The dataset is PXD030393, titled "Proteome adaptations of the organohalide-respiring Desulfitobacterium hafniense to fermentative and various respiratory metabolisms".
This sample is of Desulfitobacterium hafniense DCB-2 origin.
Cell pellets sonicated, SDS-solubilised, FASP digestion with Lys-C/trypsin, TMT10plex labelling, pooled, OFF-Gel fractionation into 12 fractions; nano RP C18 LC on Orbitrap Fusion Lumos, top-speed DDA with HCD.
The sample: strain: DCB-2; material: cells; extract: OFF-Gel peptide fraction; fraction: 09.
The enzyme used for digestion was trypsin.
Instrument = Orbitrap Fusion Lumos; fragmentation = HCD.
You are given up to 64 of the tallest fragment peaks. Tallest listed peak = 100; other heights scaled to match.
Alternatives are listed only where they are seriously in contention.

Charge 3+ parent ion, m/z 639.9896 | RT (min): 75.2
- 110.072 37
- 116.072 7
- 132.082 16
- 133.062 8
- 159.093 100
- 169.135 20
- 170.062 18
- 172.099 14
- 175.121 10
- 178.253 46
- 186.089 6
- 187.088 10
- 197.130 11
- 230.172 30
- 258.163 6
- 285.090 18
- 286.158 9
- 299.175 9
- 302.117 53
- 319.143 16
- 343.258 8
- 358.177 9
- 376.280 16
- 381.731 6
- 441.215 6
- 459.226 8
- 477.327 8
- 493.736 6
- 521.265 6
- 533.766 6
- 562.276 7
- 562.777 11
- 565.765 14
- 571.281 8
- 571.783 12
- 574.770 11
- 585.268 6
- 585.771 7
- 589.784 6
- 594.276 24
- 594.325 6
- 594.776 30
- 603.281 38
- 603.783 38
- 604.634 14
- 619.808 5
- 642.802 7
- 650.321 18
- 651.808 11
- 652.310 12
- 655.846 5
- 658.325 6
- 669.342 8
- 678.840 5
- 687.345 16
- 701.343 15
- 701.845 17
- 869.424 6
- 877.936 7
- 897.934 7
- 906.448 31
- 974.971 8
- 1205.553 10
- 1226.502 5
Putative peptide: (tmt)-GSM(ox)HGTTSGSGPVVVWN, probability 0.98
Molecular formula: C79[13C]4H129N22[15N]O27S
Calculated monoisotopic mass: 1916.9254 Da
Precursor mass error: +11.3 ppm
Ion assignments: [(133.062, "y1"), (319.143, "y2"), (521.265, "b3"), (658.325, "b4"), (358.177, "b5^2"), (459.226, "b7^2"), (574.770, "b10^2"), (1205.553, "b11"), (603.281, "b11^2"), (651.808, "b12^2"), (701.343, "b13^2"), (302.117, "y2-NH3"), (594.325, "b4-CH4SO"), (493.736, "b8-H2O^2"), (565.765, "b10-H2O^2"), (594.276, "b11-H2O^2"), (642.802, "b12-H2O^2"), (110.072, "imm. H"), (159.093, "imm. W"), (230.172, "whole tag"), (594.776, "b11-H2O^2 isotope"), (603.783, "b11^2 isotope"), (652.310, "b12^2 isotope"), (701.845, "b13^2 isotope")]